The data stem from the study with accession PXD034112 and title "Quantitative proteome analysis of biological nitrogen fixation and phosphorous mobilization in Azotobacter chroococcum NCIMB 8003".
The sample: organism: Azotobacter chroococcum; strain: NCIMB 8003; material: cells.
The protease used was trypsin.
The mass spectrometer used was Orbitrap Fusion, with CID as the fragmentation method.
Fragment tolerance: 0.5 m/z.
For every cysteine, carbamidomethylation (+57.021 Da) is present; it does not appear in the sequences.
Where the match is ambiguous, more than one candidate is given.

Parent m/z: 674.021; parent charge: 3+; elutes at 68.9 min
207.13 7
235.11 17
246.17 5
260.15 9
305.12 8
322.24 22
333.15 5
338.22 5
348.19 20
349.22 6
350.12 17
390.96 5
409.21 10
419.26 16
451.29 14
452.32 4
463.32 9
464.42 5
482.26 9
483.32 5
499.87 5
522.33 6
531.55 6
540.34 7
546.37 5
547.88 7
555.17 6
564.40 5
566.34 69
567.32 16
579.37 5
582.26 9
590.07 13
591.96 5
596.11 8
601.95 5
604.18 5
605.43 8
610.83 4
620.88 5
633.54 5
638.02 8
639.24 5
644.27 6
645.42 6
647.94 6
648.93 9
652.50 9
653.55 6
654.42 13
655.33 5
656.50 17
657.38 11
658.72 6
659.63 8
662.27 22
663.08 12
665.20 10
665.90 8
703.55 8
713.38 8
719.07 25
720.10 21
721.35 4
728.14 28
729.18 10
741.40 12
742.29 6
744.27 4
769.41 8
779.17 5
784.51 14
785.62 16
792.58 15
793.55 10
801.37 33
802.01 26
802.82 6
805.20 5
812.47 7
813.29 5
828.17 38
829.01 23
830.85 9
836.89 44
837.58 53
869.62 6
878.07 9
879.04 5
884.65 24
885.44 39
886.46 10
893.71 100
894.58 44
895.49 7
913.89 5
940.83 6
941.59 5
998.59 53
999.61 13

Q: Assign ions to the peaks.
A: 338.22 [y2], 451.29 [y3], 566.34 [y4], 540.34 [y9(2+)], 654.42 [y11(2+)], 801.37 [y13(2+)], 836.89 [y14(2+)], 893.71 [y15(2+)], 235.11 [b2], 348.19 [b3], 419.26 [b4], 582.26 [b5], 713.38 [b6], 998.59 [b9], 620.88 [b11(2+)], 728.14 [b13(2+)], 785.62 [b14(2+)], 792.58 [y13-H2O(2+)], 884.65 [y15-H2O(2+)], 719.07 [b13-H2O(2+)], 207.13 [a2], 452.32 [y3 iso1], 567.32 [y4 iso1], 999.61 [b9 iso1]

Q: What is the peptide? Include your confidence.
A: AYLAYMDLGKNTLDIYR
Probability correct: 0.99

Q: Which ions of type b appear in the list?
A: b2, b3, b4, b5, b6, b9, b11, b13 and b14.

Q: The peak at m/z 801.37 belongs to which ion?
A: That peak, m/z 801.37, is y13(2+): the last 13 residues (YMDLGKNTLDIYR), charge 2+.